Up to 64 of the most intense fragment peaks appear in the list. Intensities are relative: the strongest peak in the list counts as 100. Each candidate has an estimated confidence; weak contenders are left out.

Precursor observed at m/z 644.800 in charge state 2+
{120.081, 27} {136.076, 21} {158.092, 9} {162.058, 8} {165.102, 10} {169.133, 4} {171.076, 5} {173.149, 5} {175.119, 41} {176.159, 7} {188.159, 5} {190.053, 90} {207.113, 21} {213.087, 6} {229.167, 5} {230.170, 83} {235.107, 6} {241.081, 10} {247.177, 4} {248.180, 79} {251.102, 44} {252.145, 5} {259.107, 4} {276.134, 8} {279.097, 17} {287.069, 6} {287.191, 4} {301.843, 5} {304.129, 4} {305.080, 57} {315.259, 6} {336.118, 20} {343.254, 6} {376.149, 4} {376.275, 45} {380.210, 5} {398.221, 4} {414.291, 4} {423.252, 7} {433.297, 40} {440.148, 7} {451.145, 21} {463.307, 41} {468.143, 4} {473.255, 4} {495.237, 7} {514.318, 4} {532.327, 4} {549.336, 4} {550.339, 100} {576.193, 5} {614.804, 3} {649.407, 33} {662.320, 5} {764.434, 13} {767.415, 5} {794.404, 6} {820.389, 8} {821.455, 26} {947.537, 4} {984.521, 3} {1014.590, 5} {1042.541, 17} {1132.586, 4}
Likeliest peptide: (ac)-M(ox)DYGDVSSK(tmt)
Estimated confidence: 99%
Modified residues: acetylation on the N-terminus, oxidation on M1 and a TMT 6/10/11-plex tag on K9 | Formula: C51[13C]4H86N11[15N]O21S | Matched intensity: 61% | Backbone bonds with an ion: 8 of 8 | Neutral mass: 1287.585 Da
Marked peaks: 376.275: y1 | 463.307: y2 | 550.339: y3 | 649.407: y4 | 764.434: y5 | 821.455: y6 | 984.521: y7 | 190.053: b1 | 305.080: b2 | 468.143: b3 | 532.327: y3-H2O | 241.081: b2-CH4SO | 287.069: b2-H2O | 576.193: b5-CH4SO | 162.058: a1 | 440.148: a3 | 251.102: internal DY-CO | 279.097: internal DY | 336.118: internal DYG | 451.145: internal DYGD | 136.076: imm Y | 230.170: cleaved tag

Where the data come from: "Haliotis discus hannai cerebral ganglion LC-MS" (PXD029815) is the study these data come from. Sample from Haliotis discus hannai. Sample details: run type: fraction series; material: cerebral ganglion; time of day: 00:00 (group D) and 12:00 (group L) mixed in TMT set. Peptides were generated by digestion with trypsin. Recorded with HCD fragmentation (instrument: LTQ FT).